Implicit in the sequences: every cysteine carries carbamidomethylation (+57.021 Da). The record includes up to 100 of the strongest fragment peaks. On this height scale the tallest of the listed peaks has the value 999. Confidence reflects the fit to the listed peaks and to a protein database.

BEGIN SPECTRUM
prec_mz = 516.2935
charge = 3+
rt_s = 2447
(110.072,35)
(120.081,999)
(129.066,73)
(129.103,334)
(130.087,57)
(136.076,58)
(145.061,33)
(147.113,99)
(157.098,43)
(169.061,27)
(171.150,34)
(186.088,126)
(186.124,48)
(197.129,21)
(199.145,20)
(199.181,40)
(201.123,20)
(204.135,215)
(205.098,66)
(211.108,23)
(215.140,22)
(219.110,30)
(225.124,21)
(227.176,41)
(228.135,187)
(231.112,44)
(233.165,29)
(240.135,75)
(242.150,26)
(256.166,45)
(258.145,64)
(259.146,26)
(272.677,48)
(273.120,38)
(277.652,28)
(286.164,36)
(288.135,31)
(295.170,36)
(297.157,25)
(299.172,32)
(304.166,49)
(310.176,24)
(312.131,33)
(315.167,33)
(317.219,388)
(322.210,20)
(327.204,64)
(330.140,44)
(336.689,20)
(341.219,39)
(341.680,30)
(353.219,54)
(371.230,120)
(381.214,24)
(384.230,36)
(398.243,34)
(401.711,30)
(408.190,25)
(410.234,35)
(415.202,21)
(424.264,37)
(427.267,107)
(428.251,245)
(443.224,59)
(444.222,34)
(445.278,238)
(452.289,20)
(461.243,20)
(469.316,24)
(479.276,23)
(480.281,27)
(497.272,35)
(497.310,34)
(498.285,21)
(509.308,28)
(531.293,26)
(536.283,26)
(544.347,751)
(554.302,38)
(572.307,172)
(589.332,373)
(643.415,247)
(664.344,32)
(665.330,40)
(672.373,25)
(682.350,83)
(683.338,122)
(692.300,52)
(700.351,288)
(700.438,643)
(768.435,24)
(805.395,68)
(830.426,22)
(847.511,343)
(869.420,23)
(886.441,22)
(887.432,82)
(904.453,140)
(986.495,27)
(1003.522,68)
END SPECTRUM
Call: KELGSGQFGVVQLGK
Certainty: 99%
Mods: none; Theoretical neutral mass: 1545.8515 Da; Share of listed intensity explained: 76%; Bond coverage: 12 of 14; Species: Homo sapiens; Measured neutral mass: 1545.859 Da; Order not fixed by the main ion series: K1-E2, S5-G6
Labelled peaks: 147.113 y1, 204.135 y2, 317.219 y3, 445.278 y4, 544.347 y5, 272.677 y5++, 643.415 y6, 322.210 y6++, 700.438 y7, 847.511 y8, 258.145 b2, 371.230 b3, 428.251 b4, 572.307 b6, 904.453 b9, 1003.522 b10, 672.373 b13++, 129.103 y1-H2O, 130.087 y1-NH3, 186.124 y2-H2O, 427.267 y4-H2O, 240.135 b2-H2O, 353.219 b3-H2O, 497.272 b5-H2O, 277.652 b6-H2O++, 682.350 b7-H2O, 683.338 b7-NH3, 341.680 b7-H2O++, 886.441 b9-H2O, 887.432 b9-NH3, 444.222 b9-NH3++, 986.495 b10-NH3, 145.061 internal GS, 157.098 internal GV, 171.150 internal VV-CO, 186.088 internal GQ, 199.145 internal VV, 205.098 internal FG, 228.135 internal VQ, 242.150 internal QL, 256.166 internal GVV, 273.120 internal SGQ, 299.172 internal QLG, 304.166 internal FGV, 315.167 internal LGSG, 327.204 internal VVQ, 330.140 internal GSGQ, 341.219 internal VQL, 398.243 internal VQLG, 120.081 imm(F)

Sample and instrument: The sample derives from Homo sapiens. Fragmentation = HCD.